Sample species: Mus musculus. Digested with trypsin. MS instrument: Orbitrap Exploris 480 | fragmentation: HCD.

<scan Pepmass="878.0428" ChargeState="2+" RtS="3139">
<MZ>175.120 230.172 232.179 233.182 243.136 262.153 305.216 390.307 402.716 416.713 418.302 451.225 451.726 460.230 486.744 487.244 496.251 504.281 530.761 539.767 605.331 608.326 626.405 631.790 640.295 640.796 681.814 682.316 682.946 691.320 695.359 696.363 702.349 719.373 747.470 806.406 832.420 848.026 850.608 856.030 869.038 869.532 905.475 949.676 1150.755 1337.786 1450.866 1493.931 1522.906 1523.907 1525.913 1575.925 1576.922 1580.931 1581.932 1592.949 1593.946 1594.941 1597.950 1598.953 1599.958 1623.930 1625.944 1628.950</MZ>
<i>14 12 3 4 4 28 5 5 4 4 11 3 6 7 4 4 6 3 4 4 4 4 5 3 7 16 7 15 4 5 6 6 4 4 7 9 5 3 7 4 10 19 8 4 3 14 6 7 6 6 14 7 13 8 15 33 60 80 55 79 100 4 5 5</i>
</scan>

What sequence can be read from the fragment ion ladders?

The precursor at m/z 878.0428, charge 2+, has a neutral mass of 1754.071 Da.

Here is the y series, read from the C-terminus and starting from water plus a proton (19.018):
y1 175.120: +156.102 = R
y2 262.153: +87.033 = S
y4 504.281: +242.128 = a gap (could be E + L/I, in either order)
y5 605.331: +101.050 = T
y6 719.373: +114.042 = N
y7 806.406: +87.033 = S
y8 905.475: +99.069 = V
y9 1337.786: +432.311 = K(+304.21)
Taking the last y ion from MH+ leaves 417.29 = L/I with the terminal +304.21

b series (read from the N-terminus; start 1.007, a proton):
b1 418.302: +417.295 = L/I with the terminal +304.21
b2 850.608: +432.306 = K(+304.21)
b3 949.676: +99.068 = V
b5 1150.755: +201.079 = a gap (could be N + S, in either order)
b(n) 1493.931: +343.176 = a stretch of undetermined residues
Interval from the last b ion to the full peptide (MH+ less H2O): 243.14 = a gap (could be R + S, in either order)

Sequence with mass gaps: (tmtpro)-LK(tmtpro)VSNT<gap 242.128>SR. Any L could be I.

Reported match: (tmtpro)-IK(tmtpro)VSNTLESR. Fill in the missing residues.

LE accounts for the 242.128 gap (calc. 242.127).
Whole peptide: calculated 1754.055 Da, measured 1754.071.

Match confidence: near certain
Peak annotations: {"y2": 262.153, "precursor-NH3++": 869.532, "y9": 1337.786, "y1": 175.120, "b1": 418.302, "precursor-H2O++": 869.038, "y7": 806.406, "y8": 905.475, "b2": 850.608, "b8++": 747.470, "b8": 1493.931, "cleaved tag": 305.216, "b6++": 626.405, "a1": 390.307, "y6": 719.373, "b3": 949.676, "y6-NH3": 702.349, "y5": 605.331, "b7++": 682.946, "y4": 504.281, "b5": 1150.755}